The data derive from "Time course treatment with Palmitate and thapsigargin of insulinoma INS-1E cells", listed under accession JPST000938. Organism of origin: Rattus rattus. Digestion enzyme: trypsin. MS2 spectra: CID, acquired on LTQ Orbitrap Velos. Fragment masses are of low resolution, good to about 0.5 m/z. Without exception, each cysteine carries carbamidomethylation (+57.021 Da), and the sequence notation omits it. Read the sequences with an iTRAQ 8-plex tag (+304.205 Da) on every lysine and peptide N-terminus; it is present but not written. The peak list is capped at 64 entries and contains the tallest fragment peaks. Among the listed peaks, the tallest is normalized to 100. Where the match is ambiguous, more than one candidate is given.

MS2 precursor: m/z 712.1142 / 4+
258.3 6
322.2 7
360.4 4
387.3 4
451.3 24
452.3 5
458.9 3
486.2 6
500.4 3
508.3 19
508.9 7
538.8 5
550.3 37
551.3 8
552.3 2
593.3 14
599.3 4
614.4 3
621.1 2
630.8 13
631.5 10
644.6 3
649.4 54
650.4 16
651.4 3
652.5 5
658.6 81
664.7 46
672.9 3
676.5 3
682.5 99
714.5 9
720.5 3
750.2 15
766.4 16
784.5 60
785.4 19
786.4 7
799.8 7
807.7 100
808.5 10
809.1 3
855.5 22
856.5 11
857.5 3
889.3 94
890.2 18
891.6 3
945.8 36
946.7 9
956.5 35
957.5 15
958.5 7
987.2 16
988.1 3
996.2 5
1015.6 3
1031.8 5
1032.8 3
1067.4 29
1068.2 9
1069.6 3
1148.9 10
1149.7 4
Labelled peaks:
* 322.2 = y2
* 451.3 = y3
* 550.3 = y4
* 784.5 = y6
* 855.5 = y7
* 956.5 = y8
* 1069.6 = y9
* 458.9 = b5(2+)
* 1015.6 = b6
* 508.3 = b6(2+)
* 614.4 = b8(2+)
* 714.5 = b10(2+)
* 750.2 = b11(2+)
* 807.7 = b12(2+)
* 889.3 = b13(2+)
* 945.8 = b14(2+)
* 996.2 = b15(2+)
* 1031.8 = b16(2+)
* 1067.4 = b17(2+)
* 1148.9 = b18(2+)
* 987.2 = b15-H2O(2+)
* 766.4 = y13(2+) or y6-H2O
* 452.3 = y3 M+1
* 551.3 = y4 M+1
* 785.4 = y6 M+1
* 856.5 = y7 M+1
* 957.5 = y8 M+1
Call: ERQPTVPDSLADYITAAYVEM(ox)R - almost certain
Elemental formula: C117[13C]7H197N32[15N]O41S
Calculated mass: 2844.4271 Da
Matched intensity: 56%
Protein: DNA replication licensing factor MCM7 (Mcm7, A6KSS8)
Order not fixed by the main ion series: E1-T5, P7-D8, S9-L10, M21-R22